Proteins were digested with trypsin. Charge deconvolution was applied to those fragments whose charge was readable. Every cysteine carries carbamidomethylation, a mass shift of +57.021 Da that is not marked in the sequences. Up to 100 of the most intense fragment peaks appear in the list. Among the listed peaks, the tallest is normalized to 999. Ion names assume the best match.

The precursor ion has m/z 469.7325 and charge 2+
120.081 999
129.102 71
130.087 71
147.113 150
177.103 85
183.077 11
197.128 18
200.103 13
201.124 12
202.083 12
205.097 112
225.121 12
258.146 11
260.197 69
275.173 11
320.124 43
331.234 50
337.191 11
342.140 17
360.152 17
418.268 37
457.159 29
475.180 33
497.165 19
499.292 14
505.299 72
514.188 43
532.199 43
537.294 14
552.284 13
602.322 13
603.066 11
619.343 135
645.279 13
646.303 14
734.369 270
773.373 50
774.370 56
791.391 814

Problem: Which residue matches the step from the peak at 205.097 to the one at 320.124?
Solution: The interval measures 115.027 and matches aspartate (D), residue mass 115.027.

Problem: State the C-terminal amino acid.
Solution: Lysine, symbol K.

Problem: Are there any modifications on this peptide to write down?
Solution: None to report.

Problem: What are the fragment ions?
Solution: 147.11 y1 +K; 260.20 y2 +I; 331.23 y3 +A; 418.27 y4 +S; 505.30 y5 +S; 619.34 y6 +N; 734.37 y7 +D; 791.39 y8 +G; 205.10 b2 +FG; 320.12 b3 +D; 129.10 y1-H2O; 130.09 y1-NH3; 201.12 y4-NH3++; 602.32 y6-NH3; 773.37 y8-H2O; 774.37 y8-NH3; 177.10 a2; 202.08 int(NS); 360.15 int(NSSA); 120.08 immonium F

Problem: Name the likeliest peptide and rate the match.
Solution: FGDNSSAIK (99%)

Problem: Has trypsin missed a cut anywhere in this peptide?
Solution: None.

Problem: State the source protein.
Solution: Phosphoribosylformylglycinamidine synthase (LOC118281765, A0A9R0E1J0, Spodoptera frugiperda), residues 276 to 284 (other genes whose proteins hold it: 3).

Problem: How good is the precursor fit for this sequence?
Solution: The calculated m/z is 469.7325, so the error is -0.1 ppm.

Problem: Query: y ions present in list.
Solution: y1, y2, y3, y4, y5, y6, y7 and y8.